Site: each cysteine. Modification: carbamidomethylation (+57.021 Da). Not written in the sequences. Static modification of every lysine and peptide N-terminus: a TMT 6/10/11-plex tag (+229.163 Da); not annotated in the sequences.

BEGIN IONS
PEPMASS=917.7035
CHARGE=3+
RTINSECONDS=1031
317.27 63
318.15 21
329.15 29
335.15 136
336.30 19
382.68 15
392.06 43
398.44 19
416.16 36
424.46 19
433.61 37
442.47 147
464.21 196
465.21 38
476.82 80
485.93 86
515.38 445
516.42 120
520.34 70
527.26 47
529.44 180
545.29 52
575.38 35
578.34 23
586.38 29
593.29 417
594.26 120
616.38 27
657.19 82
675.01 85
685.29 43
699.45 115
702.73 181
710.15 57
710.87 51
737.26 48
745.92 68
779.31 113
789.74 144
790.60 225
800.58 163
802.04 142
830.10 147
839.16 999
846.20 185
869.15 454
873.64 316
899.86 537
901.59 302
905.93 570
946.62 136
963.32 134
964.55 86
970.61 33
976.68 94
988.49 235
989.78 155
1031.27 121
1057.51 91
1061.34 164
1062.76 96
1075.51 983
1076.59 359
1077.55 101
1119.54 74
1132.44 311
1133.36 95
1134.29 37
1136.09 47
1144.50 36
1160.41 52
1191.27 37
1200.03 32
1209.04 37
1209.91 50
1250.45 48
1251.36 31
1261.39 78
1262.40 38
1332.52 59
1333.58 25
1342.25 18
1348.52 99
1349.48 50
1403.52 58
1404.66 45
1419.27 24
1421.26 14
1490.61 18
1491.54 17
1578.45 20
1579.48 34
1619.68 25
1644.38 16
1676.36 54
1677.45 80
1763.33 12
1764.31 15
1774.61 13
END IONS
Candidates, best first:
1. SPTPSTTSSPCASEADS(ph)GEEECR (99%)
Elemental formula: C101[13C]4H169N29[15N]O50PS2; Monoisotopic mass: 2750.0887 Da; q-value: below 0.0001; Protein: Protein phosphatase Slingshot homolog 2 (SSH2, Q76I76); Precursor neutral mass: 2750.089 Da
Peak annotations: y2 = 335.15; y3 = 464.21; y4 = 593.29; y6 = 779.31; y8 = 1061.34; y9 = 1132.44; y10 = 1261.39; y11 = 1348.52; y11++ = 675.01; y13 = 1579.48; y13++ = 790.60; y14++ = 839.16; y17++ = 976.68; b1 = 317.27; b3 = 515.38; b5 = 699.45; b6 = 800.58; b7 = 901.59; b8 = 988.49; b9 = 1075.51; b12++ = 702.73; b13++ = 745.92; b14 = 1619.68; b15++ = 846.20; b20++ = 1144.50; y4-H2O = 575.38; y8-H3PO4 = 963.32; y11-H3PO4 = 1250.45; b8-H2O = 970.61; b9-H2O = 1057.51; b19-H3PO4++ = 1031.27; b21-H2O++ = 1200.03; y3 M+1 = 465.21; b3 M+1 = 516.42; y4 M+1 = 594.26; b9 M+1 = 1076.59; y9 M+1 = 1133.36; y11-H3PO4 M+1 = 1251.36; y10 M+1 = 1262.40; y11 M+1 = 1349.48

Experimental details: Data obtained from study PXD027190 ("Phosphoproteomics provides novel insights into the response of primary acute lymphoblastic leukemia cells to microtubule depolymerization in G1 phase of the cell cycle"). This one is from Homo sapiens. RIPA lysis, FASP trypsin/LysC digestion, TMT10-plex labelling, TiO2 and Fe-NTA phosphopeptide enrichment, basic pH RP fractionation into 18 super-fractions, nanoLC C18, Orbitrap Fusion Lumos SPS-MS3. Peptides were generated by digestion with trypsin. These spectra were measured on Orbitrap Fusion Lumos. Expect fragment mass errors of up to 0.5 m/z.